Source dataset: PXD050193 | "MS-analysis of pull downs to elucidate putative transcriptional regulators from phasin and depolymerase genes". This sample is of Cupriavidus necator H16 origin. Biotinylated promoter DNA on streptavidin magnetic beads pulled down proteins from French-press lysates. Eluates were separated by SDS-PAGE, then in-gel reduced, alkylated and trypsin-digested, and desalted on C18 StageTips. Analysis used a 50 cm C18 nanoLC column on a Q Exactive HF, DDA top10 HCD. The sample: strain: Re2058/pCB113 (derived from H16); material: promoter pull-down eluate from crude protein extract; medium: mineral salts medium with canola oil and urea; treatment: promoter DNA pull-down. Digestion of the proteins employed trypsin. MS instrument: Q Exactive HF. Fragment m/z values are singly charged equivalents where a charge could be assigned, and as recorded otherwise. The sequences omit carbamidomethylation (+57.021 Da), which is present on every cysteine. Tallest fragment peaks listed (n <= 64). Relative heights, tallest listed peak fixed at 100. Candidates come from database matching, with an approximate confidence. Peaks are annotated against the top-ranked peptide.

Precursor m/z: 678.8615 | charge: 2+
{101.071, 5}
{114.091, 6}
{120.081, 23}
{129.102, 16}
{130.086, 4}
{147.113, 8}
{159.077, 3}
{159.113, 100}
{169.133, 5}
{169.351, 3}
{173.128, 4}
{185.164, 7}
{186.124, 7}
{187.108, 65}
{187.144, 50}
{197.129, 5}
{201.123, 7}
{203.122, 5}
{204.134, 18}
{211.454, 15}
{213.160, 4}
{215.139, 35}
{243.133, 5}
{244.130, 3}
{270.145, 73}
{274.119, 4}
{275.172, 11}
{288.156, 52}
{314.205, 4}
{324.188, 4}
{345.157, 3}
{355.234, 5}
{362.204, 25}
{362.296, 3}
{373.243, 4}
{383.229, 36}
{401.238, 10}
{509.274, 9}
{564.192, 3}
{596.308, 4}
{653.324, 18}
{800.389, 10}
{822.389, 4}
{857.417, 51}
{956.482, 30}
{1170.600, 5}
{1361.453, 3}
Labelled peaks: 120.08 is immonium F, 129.10 is y1-18, 130.09 is y1-17, 147.11 is y1, 159.08 is int. SA, 159.11 is a2, 173.13 is int. VT-28, 185.16 is int. LV-28, 186.12 is y2-18, 187.11 is b2, 187.14 is int. TL-28, 197.13 is int. TL-18, 201.12 is int. VT, 204.13 is y2, 213.16 is int. LV, 215.14 is int. TL, 270.15 is b3-18, 275.17 is y3, 288.16 is b3, 314.21 is int. VTL, 362.20 is y4, 373.24 is a4, 383.23 is b4-18, 401.24 is b4, 509.27 is y5, 596.31 is y6, 653.32 is y7, 800.39 is y8, 857.42 is y9, 956.48 is y10, 1170.60 is y12
Likeliest peptide: SVTLVGFGSFSAGK, near certain, 99%
Chemical formula: C62H97N15O19; Precursor error: -0.1 ppm; Explained intensity: 90%; Bonds covered: 12 of 13; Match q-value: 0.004; From protein: DNA-binding protein HU family (hupB3, Q0K1U9); Observed mass: 1355.708 Da; Order not fixed by the main ion series: S1-V2